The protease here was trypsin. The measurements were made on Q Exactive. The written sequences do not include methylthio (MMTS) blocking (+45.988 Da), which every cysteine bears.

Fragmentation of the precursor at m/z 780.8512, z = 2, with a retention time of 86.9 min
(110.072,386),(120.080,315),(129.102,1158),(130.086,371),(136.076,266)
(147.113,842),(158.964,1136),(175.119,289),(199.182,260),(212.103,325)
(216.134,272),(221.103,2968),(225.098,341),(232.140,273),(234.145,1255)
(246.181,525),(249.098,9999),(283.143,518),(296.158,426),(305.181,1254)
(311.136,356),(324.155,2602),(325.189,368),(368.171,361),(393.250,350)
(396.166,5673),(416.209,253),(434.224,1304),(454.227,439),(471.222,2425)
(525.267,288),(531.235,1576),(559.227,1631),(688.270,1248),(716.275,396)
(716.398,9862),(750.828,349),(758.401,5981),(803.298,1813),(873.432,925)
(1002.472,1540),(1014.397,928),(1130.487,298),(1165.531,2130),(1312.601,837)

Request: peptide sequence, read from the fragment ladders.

Precursor m/z 780.8512 at 2+ works out to 1559.688 Da neutral mass.

Reading from the C-terminal end, the y series starts at water plus a proton (19.018):
y1 147.113: +128.095 = K
y2 234.145: +87.032 = S
y3 305.181: +71.036 = A
y4 434.224: +129.043 = E
y ion 758.401: +324.177 = an unassigned stretch
y ion 873.432: +115.031 = D
y ion 1002.472: +129.040 = E
y ion 1165.531: +163.059 = Y
y ion 1312.601: +147.070 = F
Spacing between the final y ion and MH+: 248.09 = a gap consistent with M(+15.99) + T

With a proton (1.007) as the starting point, the b ladder from the N-terminus reads:
b2 249.098: +248.091 = a gap consistent with M(+15.99) + T
b3 396.166: +147.068 = F
b4 559.227: +163.061 = Y
b5 688.270: +129.043 = E
b6 803.298: +115.028 = D
b8 1014.397: +211.099 = a gap consistent with N + P

Joining the ladders at b 1014.397 and y 434.224: 113.08 = L/I

So far the sequence reads <248.091>FYED<211.099>LEASK, with masses in place of the unread parts. L stands for leucine or isoleucine, which have the same mass.

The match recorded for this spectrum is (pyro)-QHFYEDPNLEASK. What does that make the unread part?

248.091: (pyro)-QH, 248.091 by calculation
211.099: PN, 211.096 by calculation
The whole peptide comes to 1559.689 Da, against 1559.688 measured.

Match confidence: 99%
Matched peaks: 110.072 imm(H); 120.080 imm(F); 129.102 y1-H2O; 130.086 y1-NH3; 136.076 imm(Y); 147.113 y1; 212.103 internal PN; 216.134 y2-H2O; 221.103 a2; 234.145 y2; 249.098 b2; 283.143 internal FY-CO; 305.181 y3; 311.136 internal FY; 325.189 internal PNL; 368.171 a3; 396.166 b3; 416.209 y4-H2O; 434.224 y4; 454.227 internal PNLE; 525.267 internal PNLEA; 531.235 a4; 559.227 b4; 688.270 b5; 758.401 y7; 803.298 b6; 873.432 y8; 1002.472 y9; 1014.397 b8; 1165.531 y10; 1312.601 y11